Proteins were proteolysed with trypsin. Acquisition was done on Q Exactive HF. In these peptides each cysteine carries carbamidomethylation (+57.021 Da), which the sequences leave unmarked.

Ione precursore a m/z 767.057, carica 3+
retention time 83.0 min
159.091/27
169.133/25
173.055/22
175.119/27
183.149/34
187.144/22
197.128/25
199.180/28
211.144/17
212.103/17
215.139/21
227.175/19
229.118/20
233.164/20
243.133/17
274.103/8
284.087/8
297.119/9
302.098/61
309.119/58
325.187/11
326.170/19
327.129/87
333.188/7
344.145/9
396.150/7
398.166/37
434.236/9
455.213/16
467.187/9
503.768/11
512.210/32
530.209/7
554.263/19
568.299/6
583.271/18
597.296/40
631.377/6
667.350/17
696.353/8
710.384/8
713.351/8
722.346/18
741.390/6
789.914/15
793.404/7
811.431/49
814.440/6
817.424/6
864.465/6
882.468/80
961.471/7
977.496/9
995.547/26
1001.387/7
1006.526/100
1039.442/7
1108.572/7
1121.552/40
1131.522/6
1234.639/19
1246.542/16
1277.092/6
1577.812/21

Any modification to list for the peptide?
Yes. Mods: cyclisation to pyroglutamate on the N-terminus.

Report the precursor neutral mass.
A neutral mass of 2298.149 Da follows from (m/z − 1.00728) × 3.

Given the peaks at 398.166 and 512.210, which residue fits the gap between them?
The step is 114.044; asparagine (N) has residue mass 114.043 and matches it.

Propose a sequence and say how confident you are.
#1 (-17.03)-QSQANPLPVEEQIATIYTGTR | high, 99%

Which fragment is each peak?
175.119: y1
333.188: y3
434.236: y4
597.296: y5
710.384: y6
811.431: y7
882.468: y8
995.547: y9
1577.812: y14
327.129: b3
398.166: b4
512.210: b5
722.346: b7
864.465: y8-H2O
1234.639: y11-H2O
309.119: b3-H2O
325.187: internal NPL
326.170: internal PVE
455.213: internal PVEE
583.271: internal PVEEQ
696.353: internal PVEEQI

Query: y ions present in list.
y1, y3, y4, y5, y6, y7, y8, y9 and y14.

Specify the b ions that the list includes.
b3, b4, b5 and b7.